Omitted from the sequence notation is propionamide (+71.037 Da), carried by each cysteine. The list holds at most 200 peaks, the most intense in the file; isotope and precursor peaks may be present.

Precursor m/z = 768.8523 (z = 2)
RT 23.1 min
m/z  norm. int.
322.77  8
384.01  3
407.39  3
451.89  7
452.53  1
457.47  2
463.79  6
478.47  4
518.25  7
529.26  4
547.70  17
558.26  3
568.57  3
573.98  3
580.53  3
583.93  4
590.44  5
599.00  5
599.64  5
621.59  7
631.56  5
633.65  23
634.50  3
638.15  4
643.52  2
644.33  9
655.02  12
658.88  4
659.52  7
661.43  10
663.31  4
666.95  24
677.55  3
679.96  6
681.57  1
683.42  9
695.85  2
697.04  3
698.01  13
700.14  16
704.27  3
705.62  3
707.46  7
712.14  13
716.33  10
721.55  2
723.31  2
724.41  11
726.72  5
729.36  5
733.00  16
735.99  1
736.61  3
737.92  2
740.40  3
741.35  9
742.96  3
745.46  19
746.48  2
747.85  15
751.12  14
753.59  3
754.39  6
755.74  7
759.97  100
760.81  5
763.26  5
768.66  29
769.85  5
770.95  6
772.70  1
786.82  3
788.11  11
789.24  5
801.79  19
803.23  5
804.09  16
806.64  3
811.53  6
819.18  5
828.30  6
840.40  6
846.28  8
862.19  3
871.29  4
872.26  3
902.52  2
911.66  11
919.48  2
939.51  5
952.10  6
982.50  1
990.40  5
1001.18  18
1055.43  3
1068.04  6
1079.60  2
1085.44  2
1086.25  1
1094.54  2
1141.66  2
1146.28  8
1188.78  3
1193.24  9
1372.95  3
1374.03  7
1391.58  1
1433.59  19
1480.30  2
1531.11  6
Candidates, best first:
- EVVDRCPSQCMK	0.98
Molecular formula: C61H105N19O21S3
Calculated mass: 1535.6895 Da
Neutral mass: 1535.690 Da
Fragment matches:
547.70 y8++
655.02 y10++
745.46 a6+
759.97 p-H2O++
939.51 b8-H2O+
1085.44 b9+
1086.25 b9+ M+1

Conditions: Species of origin: Desulfovibrio falkowii. Experimental condition: strain: G11 (DSM 7057); material: cells; medium: heterotrophic (acetate/H2/CO2/sulphate); time: late exponential phase. Digestion protease: trypsin. Instrument: LTQ Orbitrap (fragmentation by CID). Fragment m/z values are accurate only to about 0.5.